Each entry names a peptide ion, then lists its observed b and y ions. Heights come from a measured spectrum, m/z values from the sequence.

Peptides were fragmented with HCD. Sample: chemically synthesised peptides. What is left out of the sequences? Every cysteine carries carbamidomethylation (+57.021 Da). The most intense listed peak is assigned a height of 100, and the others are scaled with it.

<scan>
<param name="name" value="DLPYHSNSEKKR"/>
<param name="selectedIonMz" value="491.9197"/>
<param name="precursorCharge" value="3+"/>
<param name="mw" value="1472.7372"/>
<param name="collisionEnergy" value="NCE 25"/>
<MZ>175.119 216.158 229.118 303.214 324.195 326.171 381.217 424.733 431.309 489.234 493.262 560.352 574.794 623.320 626.293 647.383 650.320 679.862 761.426 848.458 985.517</MZ>
<rel_int>1 1 9 1 1 1 1 2 1 1 10 1 7 100 1 1 1 1 1 1 1</rel_int>
<assignment>"y1" "y3^2" "b2" "y2" "y5^2" "b3" "y6^2" "y7^2" "y3" "b4" "y8^2" "y4" "y9^2" "y10^2" "b5" "y5" "b11^2" "y11^2" "y6" "y7" "y8"</assignment>
</scan>

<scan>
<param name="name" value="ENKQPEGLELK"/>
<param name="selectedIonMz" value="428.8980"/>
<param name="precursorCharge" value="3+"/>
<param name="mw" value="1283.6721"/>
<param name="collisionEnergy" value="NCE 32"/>
<MZ>147.113 251.665 260.197 372.188 389.239 393.224 500.246 502.324 559.345 597.299 688.388 785.440</MZ>
<rel_int>39 1 72 2 22 26 11 11 100 1 20 32</rel_int>
<assignment>"y1" "y4^2" "y2" "b3" "y3" "y7^2" "b4" "y4" "y5" "b5" "y6" "y7"</assignment>
</scan>

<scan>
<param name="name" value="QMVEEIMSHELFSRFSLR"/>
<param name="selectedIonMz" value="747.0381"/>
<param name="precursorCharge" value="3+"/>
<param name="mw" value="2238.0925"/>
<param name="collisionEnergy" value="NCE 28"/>
<MZ>175.119 260.106 359.175 513.298 646.349 689.865 730.344 755.385 811.927 876.448 940.970 990.504</MZ>
<rel_int>34 21 14 8 7 33 6 60 50 55 58 100</rel_int>
<assignment>"y1" "b2" "b3" "y8^2" "y10^2" "y11^2" "b6" "y12^2" "y13^2" "y14^2" "y15^2" "y16^2"</assignment>
</scan>

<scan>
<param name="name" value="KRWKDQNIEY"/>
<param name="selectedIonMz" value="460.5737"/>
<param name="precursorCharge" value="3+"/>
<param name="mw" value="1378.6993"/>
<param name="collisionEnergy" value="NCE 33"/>
<MZ>182.081 285.203 421.735 471.283 478.757 535.299 599.378 599.820 714.405 842.463 956.506</MZ>
<rel_int>100 4 7 2 41 27 5 13 6 5 8</rel_int>
<assignment>"y1" "b2" "b6^2" "b3" "b7^2" "b8^2" "b4" "b9^2" "b5" "b6" "b7"</assignment>
</scan>

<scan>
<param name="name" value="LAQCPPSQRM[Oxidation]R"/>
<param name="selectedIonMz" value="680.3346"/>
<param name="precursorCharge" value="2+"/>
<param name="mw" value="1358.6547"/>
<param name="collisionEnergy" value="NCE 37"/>
<MZ>175.119 185.128 313.187 444.229 473.218 606.314 887.452 1038.515</MZ>
<rel_int>58 56 100 26 33 23 24 9</rel_int>
<assignment>"y1" "b2" "b3" "y7^2" "b4" "y4" "y7" "b9"</assignment>
</scan>

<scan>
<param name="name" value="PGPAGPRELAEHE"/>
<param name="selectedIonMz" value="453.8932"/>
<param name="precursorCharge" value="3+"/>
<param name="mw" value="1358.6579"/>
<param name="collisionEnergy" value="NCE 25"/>
<MZ>148.060 155.081 252.134 285.119 317.177 323.171 380.193 381.698 414.162 438.240 473.759 485.199 490.743 519.254 538.280 554.773 598.283 603.299 606.810 631.810 727.326 875.473 946.510 1037.501 1075.553</MZ>
<rel_int>4 16 1 11 1 2 1 1 2 1 3 2 2 10 15 9 2 60 3 100 1 1 1 1 2</rel_int>
<assignment>"y1" "b2" "b3" "y2" "b7^2" "b4" "b5" "b8^2" "y3" "b9^2" "b10^2" "y4" "y8^2" "y9^2" "b11^2" "y10^2" "y5" "y11^2" "b12^2" "y12^2" "y6" "b9" "b10" "y9" "b11"</assignment>
</scan>

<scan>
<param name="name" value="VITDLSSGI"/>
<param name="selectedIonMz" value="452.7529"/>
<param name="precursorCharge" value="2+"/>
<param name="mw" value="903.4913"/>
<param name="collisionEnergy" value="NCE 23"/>
<MZ>132.102 189.123 213.160 692.346 716.383 773.404</MZ>
<rel_int>53 92 100 90 15 52</rel_int>
<assignment>"y1" "y2" "b2" "y7" "b7" "b8"</assignment>
</scan>

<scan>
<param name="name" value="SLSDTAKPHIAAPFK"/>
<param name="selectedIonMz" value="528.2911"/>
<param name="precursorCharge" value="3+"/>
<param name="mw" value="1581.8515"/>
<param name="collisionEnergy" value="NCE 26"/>
<MZ>147.113 201.123 288.155 294.181 323.700 391.234 392.229 403.182 440.756 462.271 469.241 504.230 504.803 525.783 533.308 540.322 561.301 575.267 590.846 596.820 645.346 646.392 648.359 691.875 718.880 748.417 783.451 880.504 937.474 1008.599 1079.636 1121.595 1192.632</MZ>
<rel_int>2 18 2 1 1 4 1 1 2 2 2 1 2 1 4 3 1 1 10 2 1 2 12 100 1 1 1 7 1 1 1 1 1</rel_int>
<assignment>"y1" "b2" "b3" "y2" "y6^2" "y3" "y7^2" "b4" "y8^2" "y4" "b9^2" "b5" "y9^2" "b10^2" "y5" "y10^2" "b11^2" "b6" "y11^2" "b12^2" "b13^2" "y6" "y12^2" "y13^2" "b14^2" "y14^2" "y7" "y8" "b9" "y9" "y10" "b11" "b12"</assignment>
</scan>